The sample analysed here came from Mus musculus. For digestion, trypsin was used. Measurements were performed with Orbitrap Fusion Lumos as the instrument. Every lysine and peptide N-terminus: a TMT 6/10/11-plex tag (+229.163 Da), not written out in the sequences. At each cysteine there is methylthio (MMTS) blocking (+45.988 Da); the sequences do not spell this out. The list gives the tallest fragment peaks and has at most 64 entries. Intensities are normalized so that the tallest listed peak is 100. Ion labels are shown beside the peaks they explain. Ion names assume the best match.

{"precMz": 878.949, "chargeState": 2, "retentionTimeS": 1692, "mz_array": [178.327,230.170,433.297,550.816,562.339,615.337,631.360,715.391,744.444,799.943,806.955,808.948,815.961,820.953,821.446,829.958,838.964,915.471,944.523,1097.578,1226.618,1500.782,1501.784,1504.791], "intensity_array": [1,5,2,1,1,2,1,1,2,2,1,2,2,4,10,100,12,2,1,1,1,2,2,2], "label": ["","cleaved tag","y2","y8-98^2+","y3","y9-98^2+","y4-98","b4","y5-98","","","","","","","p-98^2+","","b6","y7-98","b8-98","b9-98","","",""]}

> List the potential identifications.
  AEERAELS(ph)EGK, confident, 99%

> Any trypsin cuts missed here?
Yes: after R4 (1 in all).